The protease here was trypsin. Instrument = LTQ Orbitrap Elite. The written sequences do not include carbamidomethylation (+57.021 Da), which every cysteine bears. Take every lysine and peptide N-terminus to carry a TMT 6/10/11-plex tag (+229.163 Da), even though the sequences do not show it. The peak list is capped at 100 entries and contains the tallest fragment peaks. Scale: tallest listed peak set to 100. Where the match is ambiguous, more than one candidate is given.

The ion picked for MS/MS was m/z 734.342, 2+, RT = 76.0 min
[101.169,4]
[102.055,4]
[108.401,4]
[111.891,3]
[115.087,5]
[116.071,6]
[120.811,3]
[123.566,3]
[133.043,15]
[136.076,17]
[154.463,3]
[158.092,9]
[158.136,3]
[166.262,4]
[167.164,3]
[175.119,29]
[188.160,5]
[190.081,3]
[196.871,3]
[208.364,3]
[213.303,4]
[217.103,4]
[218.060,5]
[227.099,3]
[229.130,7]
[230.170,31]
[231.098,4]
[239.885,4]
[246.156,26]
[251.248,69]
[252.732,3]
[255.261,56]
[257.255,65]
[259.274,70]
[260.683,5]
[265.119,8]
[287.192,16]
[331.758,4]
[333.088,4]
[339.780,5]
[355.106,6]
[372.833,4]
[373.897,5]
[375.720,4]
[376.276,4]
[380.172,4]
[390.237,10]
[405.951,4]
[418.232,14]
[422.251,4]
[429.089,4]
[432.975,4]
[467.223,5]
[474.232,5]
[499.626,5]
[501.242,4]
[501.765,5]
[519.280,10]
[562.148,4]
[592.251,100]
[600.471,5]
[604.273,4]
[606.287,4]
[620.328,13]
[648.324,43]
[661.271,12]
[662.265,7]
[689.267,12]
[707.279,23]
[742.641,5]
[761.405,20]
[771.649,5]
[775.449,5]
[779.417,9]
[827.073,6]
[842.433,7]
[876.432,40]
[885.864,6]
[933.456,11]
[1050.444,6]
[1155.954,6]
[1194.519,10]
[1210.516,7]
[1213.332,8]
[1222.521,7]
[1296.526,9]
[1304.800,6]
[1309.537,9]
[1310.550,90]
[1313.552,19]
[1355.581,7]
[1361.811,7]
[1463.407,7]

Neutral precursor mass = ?
The calculation (m/z − 1.00728) × 2 returns 1466.669 Da.

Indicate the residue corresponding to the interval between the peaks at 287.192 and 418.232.
The gap equals 131.040 and corresponds to methionine (M), which has a residue mass of 131.040.

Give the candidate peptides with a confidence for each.
1) GMTELN[Deamidated]GCEAR, firm

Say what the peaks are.
102.055 imm E, 133.043 imm C(cam), 158.092 y1-NH3+, 175.119 y1+, 229.130 y2-NH3+, 230.170 intact tag, 246.156 y2+, 287.192 b1+, 333.088 N[Deamidated]GC internal, 390.237 a2+, 418.232 b2+, 519.280 b3+, 592.251 y5+, 620.328 a4+, 648.324 b4+, 689.267 y6-H2O+, 707.279 y6+, 761.405 b5+, 876.432 b6+, 933.456 b7+, 1050.444 y9+, 1222.521 b9+

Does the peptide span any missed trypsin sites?
Count: 0.

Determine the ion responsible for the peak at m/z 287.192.
m/z 287.192 is assigned as b1+, that is, the first residue (G), charge 1+.